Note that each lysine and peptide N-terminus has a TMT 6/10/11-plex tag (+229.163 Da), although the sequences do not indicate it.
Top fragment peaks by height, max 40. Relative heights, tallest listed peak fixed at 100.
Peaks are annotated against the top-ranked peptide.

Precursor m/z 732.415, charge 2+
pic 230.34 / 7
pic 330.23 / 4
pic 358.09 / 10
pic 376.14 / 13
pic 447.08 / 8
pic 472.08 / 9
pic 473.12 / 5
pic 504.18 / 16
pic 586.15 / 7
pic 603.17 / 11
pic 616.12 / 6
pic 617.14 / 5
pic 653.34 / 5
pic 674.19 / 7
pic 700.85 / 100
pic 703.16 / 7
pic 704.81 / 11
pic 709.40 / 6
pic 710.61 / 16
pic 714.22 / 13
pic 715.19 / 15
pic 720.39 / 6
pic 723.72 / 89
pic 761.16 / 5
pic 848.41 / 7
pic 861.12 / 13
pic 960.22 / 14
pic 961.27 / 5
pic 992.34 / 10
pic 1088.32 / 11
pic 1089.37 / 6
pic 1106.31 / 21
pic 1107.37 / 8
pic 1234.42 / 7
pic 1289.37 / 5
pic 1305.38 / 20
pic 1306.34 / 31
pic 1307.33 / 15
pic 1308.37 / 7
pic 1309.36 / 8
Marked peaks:
m/z 376.14: y1
m/z 504.18: y2
m/z 603.17: y3
m/z 674.19: y4
m/z 761.16: y5
m/z 848.41: y6
m/z 992.34: y8
m/z 1106.31: y9
m/z 358.09: b1
m/z 472.08: b2
m/z 616.12: b4
m/z 703.16: b5
m/z 861.12: b7
m/z 960.22: b8
m/z 1088.32: b9
m/z 586.15: y3-NH3
m/z 330.23: a1
m/z 961.27: b8 13C
m/z 1107.37: y9 13C
Candidate: QNGSSSAVQK
Assignment confidence: 0.99
Modifications: only the fixed ones; Chemical formula: C55[13C]8H108N16[15N]2O21; Calculated monoisotopic mass: 1462.8146 Da; Explained intensity: 32%; Order not fixed by the main ion series: G3-S4

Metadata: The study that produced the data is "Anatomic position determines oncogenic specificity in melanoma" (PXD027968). Derived from Homo sapiens. Experimental condition: strain: WM3918; material: melanoma cells; genotype: CRKL overexpression; extract: anti-V5 immunoprecipitation; multiplexed groups: V5-tagged CRKL bait (6 replicates) and untagged CRKL control (5 replicates). The proteins had been digested by trypsin. Instrument: Orbitrap Fusion Lumos, CID. Fragment m/z values are accurate only to about 0.5.